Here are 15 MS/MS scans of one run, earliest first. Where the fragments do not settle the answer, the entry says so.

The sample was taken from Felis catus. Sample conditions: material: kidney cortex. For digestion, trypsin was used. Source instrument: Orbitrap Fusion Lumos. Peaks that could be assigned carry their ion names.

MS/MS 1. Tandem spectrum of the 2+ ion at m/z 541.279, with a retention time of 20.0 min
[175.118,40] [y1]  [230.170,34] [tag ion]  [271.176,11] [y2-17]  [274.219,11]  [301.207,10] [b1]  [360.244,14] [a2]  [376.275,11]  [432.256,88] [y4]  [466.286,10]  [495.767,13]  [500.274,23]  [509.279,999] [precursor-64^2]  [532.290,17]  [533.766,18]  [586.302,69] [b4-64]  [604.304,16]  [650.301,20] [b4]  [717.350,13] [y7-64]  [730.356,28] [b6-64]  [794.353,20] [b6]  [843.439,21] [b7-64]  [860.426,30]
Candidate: [TMT6plex]-ASM[Oxidation]DGSLR, highly likely, 90%
Elemental formula: C40[13C]4H77N12[15N]O16S; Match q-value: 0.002; Organism: Felis catus

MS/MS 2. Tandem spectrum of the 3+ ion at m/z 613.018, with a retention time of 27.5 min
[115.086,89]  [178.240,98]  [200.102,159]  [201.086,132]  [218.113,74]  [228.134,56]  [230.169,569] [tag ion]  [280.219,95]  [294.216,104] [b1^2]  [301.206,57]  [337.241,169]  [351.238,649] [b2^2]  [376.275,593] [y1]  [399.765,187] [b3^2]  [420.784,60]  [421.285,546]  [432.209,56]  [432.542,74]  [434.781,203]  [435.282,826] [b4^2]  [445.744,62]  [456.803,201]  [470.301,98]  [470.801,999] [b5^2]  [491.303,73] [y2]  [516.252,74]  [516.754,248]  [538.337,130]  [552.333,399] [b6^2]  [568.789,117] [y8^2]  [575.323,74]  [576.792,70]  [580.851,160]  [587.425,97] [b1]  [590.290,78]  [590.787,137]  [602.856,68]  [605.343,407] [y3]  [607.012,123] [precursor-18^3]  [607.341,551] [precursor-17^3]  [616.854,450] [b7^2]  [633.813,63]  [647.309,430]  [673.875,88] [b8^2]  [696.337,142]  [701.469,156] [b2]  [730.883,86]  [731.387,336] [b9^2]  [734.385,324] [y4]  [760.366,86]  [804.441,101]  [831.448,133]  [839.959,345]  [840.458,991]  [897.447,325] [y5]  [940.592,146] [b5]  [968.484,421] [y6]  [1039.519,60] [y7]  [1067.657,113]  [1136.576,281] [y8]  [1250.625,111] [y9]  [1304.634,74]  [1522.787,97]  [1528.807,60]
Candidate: [TMT6plex]-K[TMT6plex]NPAAYENDK[TMT6plex], almost certain, 99%
Elemental formula: C73[13C]12H136N17[15N]3O24; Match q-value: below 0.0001; Organism: Felis catus

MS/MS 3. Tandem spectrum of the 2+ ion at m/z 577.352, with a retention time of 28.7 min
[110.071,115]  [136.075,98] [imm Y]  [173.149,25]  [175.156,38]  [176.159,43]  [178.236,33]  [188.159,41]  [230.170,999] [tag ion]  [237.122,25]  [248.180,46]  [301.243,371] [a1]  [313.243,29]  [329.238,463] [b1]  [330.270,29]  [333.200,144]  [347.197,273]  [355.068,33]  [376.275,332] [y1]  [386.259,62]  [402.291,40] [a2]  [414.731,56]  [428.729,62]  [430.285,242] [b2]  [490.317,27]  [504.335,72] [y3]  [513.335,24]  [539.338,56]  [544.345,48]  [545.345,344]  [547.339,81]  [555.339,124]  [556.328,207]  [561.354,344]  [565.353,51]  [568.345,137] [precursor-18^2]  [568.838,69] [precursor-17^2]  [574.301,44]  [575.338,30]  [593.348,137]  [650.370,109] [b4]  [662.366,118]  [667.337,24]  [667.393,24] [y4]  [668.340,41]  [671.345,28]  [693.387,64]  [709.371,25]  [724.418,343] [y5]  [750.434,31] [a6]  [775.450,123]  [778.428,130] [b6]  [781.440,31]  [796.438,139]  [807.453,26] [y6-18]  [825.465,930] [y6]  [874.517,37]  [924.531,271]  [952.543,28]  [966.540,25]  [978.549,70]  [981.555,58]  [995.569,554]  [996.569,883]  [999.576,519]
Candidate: [TMT6plex]-VTGYAGK[TMT6plex], highly likely, 95%
Elemental formula: C47[13C]8H90N10[15N]2O14; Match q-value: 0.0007; Organism: Felis catus

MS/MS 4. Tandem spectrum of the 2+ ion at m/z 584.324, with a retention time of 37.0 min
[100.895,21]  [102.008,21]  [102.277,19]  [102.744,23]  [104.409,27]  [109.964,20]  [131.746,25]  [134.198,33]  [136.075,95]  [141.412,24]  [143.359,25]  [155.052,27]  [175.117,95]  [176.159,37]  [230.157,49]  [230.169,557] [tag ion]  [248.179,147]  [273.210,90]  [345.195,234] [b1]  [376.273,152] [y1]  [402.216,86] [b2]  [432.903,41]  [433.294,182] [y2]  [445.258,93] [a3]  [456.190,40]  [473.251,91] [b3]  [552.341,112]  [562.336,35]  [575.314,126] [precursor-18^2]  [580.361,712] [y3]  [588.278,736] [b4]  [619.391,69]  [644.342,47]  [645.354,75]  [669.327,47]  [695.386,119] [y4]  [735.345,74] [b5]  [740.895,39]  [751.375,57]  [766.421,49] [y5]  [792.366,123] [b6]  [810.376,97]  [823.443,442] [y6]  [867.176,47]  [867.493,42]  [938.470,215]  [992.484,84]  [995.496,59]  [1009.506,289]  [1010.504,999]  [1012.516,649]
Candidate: [TMT6plex]-DGADFGK[TMT6plex], almost certain, 99%
Elemental formula: C46[13C]8H84N10[15N]2O16; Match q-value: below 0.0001; Organism: Felis catus

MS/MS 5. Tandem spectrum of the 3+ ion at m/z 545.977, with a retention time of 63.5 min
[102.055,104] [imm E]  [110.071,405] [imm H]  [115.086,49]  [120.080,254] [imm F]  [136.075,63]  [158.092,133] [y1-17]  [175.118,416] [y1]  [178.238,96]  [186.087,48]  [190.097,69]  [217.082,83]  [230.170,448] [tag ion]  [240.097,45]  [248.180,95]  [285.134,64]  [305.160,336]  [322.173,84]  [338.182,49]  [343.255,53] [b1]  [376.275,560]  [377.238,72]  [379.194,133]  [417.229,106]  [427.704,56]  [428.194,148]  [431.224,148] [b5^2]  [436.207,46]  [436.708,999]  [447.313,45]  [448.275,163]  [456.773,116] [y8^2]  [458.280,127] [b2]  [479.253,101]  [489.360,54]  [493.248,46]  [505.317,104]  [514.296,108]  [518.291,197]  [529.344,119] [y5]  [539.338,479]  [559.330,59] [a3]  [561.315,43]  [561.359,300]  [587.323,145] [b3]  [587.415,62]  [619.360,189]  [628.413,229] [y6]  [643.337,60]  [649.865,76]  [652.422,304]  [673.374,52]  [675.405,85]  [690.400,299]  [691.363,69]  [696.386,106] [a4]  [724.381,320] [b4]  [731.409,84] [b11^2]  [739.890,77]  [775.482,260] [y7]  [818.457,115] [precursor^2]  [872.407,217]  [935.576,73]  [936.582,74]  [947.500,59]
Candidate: [TMT6plex]-IDEHHFVAVALR, almost certain, 99%
Elemental formula: C72[13C]4H119N20[15N]O19; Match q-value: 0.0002; Organism: Felis catus

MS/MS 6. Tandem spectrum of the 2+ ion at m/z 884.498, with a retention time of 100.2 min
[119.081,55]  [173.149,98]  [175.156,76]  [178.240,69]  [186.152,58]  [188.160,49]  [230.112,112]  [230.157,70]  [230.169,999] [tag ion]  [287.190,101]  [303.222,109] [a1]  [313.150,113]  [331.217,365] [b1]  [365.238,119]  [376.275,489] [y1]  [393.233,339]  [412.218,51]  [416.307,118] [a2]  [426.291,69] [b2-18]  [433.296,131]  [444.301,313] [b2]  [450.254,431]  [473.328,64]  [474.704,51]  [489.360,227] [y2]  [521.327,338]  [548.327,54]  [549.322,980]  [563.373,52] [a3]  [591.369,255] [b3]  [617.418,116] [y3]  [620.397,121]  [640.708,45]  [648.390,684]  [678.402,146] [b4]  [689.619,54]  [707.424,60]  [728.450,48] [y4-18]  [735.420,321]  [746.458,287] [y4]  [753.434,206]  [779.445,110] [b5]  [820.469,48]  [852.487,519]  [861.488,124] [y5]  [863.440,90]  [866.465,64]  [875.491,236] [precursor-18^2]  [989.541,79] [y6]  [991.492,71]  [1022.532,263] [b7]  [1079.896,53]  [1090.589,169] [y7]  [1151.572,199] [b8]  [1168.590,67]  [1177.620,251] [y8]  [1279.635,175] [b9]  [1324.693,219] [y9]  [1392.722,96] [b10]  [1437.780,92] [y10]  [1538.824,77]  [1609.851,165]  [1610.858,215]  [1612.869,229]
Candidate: [TMT6plex]-TIFSTQDEQLK[TMT6plex], almost certain, 99%
Elemental formula: C73[13C]8H132N16[15N]2O25; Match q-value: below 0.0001; Organism: Felis catus

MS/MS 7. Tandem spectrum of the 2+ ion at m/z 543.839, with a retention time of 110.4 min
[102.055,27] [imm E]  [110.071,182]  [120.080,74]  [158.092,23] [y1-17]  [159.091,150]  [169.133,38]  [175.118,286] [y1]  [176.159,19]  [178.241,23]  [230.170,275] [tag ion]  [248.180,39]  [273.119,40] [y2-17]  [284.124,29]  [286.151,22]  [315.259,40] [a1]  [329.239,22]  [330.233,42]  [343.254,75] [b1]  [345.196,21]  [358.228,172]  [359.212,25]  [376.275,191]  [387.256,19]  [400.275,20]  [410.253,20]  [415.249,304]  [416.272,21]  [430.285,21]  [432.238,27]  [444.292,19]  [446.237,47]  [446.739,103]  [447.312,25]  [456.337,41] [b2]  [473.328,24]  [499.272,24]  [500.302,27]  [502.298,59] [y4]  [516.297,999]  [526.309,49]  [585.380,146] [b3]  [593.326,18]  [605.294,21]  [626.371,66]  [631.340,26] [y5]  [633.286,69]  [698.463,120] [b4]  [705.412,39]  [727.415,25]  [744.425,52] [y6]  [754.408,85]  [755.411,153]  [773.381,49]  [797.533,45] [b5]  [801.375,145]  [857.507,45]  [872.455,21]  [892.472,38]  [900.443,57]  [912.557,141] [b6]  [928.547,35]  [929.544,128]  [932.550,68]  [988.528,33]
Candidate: [TMT6plex]-LIELVDR, almost certain, 99%
Elemental formula: C46[13C]4H88N11[15N]O14; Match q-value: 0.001; Organism: Felis catus

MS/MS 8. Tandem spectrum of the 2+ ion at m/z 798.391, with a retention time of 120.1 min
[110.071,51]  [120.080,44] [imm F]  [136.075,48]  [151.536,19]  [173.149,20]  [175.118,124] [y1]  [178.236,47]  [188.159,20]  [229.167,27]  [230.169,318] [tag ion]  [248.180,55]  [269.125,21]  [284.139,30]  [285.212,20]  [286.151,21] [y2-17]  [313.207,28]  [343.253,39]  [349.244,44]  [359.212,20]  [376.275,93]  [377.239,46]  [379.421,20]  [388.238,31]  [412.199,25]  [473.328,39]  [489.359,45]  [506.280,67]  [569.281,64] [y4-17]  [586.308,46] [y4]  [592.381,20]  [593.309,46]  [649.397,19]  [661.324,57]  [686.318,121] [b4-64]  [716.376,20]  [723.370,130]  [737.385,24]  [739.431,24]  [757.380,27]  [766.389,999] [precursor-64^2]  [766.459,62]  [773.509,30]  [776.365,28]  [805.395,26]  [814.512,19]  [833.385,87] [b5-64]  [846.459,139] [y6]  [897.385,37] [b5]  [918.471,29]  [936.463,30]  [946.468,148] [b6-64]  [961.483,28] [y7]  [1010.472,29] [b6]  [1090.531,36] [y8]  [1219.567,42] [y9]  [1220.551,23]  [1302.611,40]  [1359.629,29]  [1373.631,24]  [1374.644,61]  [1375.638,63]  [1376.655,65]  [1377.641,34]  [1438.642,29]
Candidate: [TMT6plex]-M[Oxidation]EEDFLPWQR, highly likely, 90%
Elemental formula: C69[13C]4H107N16[15N]O21S; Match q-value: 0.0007; Organism: Felis catus

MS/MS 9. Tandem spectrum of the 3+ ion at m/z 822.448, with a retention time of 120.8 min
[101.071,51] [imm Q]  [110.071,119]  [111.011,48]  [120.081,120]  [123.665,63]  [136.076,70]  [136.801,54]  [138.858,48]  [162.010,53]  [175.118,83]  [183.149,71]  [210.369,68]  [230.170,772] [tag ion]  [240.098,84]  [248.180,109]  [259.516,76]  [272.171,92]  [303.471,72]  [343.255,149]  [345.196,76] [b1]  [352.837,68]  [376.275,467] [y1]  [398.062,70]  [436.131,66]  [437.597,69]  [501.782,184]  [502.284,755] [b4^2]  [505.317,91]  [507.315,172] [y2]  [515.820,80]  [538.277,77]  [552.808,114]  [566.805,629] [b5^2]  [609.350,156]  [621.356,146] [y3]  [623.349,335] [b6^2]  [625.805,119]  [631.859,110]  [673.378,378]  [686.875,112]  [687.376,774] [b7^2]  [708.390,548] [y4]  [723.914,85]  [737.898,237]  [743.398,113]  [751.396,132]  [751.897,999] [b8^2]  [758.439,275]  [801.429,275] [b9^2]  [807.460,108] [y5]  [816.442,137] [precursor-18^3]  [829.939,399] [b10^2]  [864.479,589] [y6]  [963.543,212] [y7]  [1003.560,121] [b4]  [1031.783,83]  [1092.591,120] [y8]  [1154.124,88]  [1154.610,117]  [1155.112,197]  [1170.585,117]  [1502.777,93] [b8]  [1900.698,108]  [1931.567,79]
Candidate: [TMT6plex]-DK[TMT6plex]WDELQEVGVSNMK[TMT6plex], almost certain, 99%
Elemental formula: C100[13C]12H180N23[15N]3O33S; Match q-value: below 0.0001; Organism: Felis catus

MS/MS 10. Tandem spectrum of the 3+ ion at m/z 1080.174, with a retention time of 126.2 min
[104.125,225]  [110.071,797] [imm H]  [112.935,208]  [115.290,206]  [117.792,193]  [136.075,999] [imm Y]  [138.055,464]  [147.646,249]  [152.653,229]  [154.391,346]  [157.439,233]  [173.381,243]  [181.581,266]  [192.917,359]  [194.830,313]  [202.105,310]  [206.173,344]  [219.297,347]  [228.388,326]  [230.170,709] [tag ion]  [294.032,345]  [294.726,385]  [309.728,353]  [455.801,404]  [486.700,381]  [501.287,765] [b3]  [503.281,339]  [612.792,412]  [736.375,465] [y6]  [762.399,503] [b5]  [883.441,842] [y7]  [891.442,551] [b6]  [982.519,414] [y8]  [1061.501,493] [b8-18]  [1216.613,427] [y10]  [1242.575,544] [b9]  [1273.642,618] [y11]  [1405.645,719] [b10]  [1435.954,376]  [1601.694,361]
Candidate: [TMT6plex]-VGDFNESTYYM[Oxidation]EGNLGHPVFQTQFGR, highly likely, 90%
Elemental formula: C142[13C]4H209N36[15N]O45S; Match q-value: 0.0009; Organism: Felis catus

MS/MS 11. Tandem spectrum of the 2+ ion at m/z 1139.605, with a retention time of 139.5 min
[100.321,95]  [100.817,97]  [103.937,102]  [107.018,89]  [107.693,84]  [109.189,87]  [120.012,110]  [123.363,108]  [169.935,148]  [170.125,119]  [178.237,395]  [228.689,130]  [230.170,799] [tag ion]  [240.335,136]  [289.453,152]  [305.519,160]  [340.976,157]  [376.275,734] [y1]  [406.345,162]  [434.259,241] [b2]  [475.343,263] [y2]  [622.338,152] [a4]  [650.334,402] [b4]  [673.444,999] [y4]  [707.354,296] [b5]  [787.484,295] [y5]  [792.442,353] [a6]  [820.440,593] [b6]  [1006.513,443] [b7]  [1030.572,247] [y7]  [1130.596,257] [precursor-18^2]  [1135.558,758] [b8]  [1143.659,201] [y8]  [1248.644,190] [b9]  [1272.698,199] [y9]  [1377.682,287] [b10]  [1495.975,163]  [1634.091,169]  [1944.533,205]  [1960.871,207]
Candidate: [TMT6plex]-GFSEGLWEIENNPTVK[TMT6plex], almost certain, 99%
Elemental formula: C98[13C]8H162N22[15N]2O31; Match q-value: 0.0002; Organism: Felis catus

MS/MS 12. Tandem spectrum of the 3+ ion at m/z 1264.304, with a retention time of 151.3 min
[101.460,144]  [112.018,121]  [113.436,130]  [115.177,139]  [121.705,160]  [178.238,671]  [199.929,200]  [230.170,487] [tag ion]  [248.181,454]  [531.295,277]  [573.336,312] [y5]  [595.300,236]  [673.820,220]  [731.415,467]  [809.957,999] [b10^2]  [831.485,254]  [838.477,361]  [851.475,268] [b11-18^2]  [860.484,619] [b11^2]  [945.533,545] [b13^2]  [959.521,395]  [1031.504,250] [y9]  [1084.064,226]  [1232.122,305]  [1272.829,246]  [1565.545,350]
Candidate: [TMT6plex]-TEEK[TMT6plex]PIFSLDTVASAESM[Oxidation]SVYDDIDADVLR, about even, 60%

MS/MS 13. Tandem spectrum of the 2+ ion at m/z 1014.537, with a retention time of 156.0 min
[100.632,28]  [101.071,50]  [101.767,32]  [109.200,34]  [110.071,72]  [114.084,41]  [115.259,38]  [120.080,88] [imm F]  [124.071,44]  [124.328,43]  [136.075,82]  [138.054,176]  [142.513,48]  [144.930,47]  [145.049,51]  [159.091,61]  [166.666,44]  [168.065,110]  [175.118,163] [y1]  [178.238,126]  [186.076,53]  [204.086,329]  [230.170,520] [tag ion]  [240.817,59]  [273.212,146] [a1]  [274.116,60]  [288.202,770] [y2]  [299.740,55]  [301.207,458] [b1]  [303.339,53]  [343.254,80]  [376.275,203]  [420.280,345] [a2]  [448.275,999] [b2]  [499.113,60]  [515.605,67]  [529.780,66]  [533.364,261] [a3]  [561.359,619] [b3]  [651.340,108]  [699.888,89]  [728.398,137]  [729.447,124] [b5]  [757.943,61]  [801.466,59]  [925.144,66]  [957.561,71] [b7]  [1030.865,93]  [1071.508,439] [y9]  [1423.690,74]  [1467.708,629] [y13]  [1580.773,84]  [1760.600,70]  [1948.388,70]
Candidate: [TMT6plex]-AFIPAIDSFGFETDLR, highly likely, 90%
Elemental formula: C92[13C]4H143N20[15N]O27; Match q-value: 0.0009; Organism: Felis catus

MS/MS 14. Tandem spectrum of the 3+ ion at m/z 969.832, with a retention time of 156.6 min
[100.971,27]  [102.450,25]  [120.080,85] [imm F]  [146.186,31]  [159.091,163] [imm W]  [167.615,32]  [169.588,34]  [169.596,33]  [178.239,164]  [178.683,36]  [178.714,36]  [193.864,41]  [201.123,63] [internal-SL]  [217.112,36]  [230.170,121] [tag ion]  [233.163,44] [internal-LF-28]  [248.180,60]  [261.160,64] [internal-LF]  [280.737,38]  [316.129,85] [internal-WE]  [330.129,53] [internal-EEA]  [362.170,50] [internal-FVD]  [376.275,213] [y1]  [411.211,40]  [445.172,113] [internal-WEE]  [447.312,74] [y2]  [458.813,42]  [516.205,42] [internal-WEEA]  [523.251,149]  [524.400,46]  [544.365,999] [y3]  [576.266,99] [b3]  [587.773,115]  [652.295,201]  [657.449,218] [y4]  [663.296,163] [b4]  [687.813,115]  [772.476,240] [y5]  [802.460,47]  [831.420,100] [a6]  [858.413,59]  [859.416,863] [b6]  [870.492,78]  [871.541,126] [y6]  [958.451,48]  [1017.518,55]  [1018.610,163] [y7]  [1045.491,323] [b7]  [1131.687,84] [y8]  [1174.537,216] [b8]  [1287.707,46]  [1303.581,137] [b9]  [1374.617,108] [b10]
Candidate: [TMT6plex]-C[Carbamidomethyl]GESPVWEEASDSLLFVDIPAK[TMT6plex], almost certain, 99%
Elemental formula: C125[13C]8H205N27[15N]2O41S; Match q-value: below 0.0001; Organism: Felis catus

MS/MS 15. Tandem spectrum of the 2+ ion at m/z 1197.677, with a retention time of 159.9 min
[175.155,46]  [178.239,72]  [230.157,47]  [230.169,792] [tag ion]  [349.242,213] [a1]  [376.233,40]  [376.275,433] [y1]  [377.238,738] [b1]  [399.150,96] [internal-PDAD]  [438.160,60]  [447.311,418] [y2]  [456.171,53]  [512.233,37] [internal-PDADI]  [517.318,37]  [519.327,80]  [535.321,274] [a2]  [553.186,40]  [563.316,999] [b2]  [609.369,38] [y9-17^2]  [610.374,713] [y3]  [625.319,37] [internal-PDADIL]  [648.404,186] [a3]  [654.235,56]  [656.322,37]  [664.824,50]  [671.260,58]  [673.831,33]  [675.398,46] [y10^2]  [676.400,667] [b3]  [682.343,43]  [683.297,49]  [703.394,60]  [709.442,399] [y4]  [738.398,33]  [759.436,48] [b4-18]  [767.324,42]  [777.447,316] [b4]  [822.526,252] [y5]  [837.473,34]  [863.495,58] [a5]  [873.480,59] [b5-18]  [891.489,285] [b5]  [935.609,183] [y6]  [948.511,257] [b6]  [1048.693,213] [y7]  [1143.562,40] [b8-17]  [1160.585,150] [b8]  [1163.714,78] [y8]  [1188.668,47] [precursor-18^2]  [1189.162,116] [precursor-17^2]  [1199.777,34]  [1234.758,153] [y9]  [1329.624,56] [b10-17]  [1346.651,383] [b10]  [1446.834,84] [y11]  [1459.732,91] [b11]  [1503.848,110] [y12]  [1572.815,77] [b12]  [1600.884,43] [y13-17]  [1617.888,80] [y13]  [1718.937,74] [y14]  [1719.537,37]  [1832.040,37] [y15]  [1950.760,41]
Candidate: [TMT6plex]-FWITNGPDADILLVYAK[TMT6plex], almost certain, 99%
Elemental formula: C109[13C]8H178N22[15N]2O29; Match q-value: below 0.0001; Organism: Felis catus